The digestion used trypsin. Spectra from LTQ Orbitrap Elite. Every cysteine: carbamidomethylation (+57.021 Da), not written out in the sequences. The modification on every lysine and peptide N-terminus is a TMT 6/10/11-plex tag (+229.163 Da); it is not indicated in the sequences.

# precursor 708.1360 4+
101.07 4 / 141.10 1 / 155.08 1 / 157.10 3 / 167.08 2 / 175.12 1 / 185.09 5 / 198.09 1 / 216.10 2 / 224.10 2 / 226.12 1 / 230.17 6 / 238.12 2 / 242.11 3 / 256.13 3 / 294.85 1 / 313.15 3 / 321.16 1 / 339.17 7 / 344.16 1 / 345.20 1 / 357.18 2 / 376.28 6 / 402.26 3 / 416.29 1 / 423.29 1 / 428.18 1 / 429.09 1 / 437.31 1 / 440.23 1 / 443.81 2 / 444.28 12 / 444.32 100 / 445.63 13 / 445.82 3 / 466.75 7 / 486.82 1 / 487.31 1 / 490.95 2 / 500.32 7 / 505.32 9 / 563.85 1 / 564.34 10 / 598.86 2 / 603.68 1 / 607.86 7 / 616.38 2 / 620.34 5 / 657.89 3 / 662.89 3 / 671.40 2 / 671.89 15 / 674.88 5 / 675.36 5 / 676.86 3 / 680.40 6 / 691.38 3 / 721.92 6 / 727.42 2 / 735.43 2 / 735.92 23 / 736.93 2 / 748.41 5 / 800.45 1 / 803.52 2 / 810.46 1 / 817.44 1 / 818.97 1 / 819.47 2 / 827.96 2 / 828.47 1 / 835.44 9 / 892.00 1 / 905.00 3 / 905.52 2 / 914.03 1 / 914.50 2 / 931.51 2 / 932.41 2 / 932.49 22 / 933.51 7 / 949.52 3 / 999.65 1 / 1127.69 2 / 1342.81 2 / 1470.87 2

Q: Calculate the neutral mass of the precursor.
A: 2828.515 Da, i.e. (m/z − 1.00728) × 4.

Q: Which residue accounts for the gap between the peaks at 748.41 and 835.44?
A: Gap 87.03: serine (S), residue mass 87.03.

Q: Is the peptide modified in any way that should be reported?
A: No, there is none to report.

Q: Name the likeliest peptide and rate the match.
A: DKTPVQSQQPSATAPSGADEK (99%)

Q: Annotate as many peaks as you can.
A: [(101.07, "imm. Q"), (198.09, "int SGA-H2O"), (216.10, "int SGA"), (224.10, "int PSG-H2O"), (230.17, "cleaved tag"), (238.12, "int PSA-H2O"), (242.11, "int PSG"), (256.13, "int PSA"), (313.15, "int QPS"), (344.16, "int QSQ"), (345.20, "b1"), (357.18, "int PSAT"), (376.28, "y1"), (402.26, "b3²⁺"), (428.18, "int PSGAD"), (466.75, "y7²⁺"), (487.31, "y2-H2O"), (500.32, "b5²⁺"), (505.32, "y2"), (564.34, "b6²⁺"), (607.86, "b7²⁺"), (620.34, "y3"), (662.89, "b8-H2O²⁺"), (671.89, "b8²⁺"), (691.38, "y4"), (735.92, "b9²⁺"), (748.41, "y5"), (827.96, "b11²⁺"), (835.44, "y6"), (905.00, "b13-H2O²⁺"), (932.49, "y7"), (949.52, "b14²⁺"), (1127.69, "b6")]